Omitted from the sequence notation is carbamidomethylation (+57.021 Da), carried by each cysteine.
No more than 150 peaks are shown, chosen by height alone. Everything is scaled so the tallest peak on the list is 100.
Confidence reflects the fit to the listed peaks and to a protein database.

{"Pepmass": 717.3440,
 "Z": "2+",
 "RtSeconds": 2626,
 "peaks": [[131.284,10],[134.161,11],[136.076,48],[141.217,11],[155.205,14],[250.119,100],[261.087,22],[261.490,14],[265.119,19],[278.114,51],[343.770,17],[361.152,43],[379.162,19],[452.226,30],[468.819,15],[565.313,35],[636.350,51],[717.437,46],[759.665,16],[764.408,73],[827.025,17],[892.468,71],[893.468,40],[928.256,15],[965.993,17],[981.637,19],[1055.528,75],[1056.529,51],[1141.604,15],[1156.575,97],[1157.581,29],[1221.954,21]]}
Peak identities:
| m/z | ion |
|---|---|
| 452.226 | y_3 +YNR |
| 565.313 | y_4 +I |
| 636.350 | y_5 +A |
| 764.408 | y_6 +Q |
| 892.468 | y_7 +Q |
| 1055.528 | y_8 +Y |
| 1156.575 | y_9 +T |
| 278.114 | b_2 +NY |
| 379.162 | b_3 +T |
| 261.087 | b_2-NH3 |
| 361.152 | b_3-H2O |
| 250.119 | a_2 |
| 265.119 | int(YT) |
| 136.076 | Y immonium |
| 893.468 | y_7 iso1 |
| 1056.529 | y_8 iso1 |
| 1157.581 | y_9 iso1 |
Possible identities: {"NYTYQQAIYNR": "99%"}
Formula: C64H92N18O20 | Calculated mass: 1432.6735 Da | Precursor mass error: -0.1 ppm | Matched intensity: 77% | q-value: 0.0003 | Neutral mass: 1432.673 Da

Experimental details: The sample analysed here came from Plasmodium berghei ANKA. Conditions of this sample: strain: ANKA. enzyme=trypsin. Note that the instrument was Orbitrap Fusion Lumos.